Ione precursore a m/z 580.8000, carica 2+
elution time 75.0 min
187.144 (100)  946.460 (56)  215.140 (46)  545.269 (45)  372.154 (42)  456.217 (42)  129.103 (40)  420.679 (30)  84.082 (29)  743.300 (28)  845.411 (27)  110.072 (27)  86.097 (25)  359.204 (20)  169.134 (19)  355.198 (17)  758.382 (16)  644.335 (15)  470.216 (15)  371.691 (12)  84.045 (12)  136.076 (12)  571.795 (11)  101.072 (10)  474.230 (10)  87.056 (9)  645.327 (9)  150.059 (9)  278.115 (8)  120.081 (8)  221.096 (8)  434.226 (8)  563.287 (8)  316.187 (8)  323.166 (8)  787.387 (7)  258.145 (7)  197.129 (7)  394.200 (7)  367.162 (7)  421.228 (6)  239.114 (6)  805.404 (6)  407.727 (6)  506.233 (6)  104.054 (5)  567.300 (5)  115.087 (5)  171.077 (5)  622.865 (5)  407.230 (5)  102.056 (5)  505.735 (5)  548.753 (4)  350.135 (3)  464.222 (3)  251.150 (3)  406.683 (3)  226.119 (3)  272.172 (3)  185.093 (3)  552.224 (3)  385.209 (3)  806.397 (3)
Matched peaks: 272.172 -> y2 | 359.204 -> y3 | 474.230 -> y4 | 545.269 -> y5 | 644.335 -> y6 | 758.382 -> y7 | 845.411 -> y8 | 946.460 -> y9 | 215.140 -> b2 | 316.187 -> b3 | 456.217 -> y4-H2O | 197.129 -> b2-H2O | 385.209 -> b4-H2O | 187.144 -> a2 | 571.795 -> p-H2O++ | 185.093 -> int SP | 86.097 -> imm(L/I) | 87.056 -> imm(N)
First choice: TLTSNVADSPR
Estimated probability: 99%
Chemical formula: C47H81N15O19
Monoisotopic mass: 1159.5833 Da
Share of listed intensity explained: 48%
Bonds covered: 8 of 10
Species: Homo sapiens

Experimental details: The origin of the sample is Homo sapiens. Sample details: material: glioblastoma cell line cells. MS/MS fragmentation: HCD.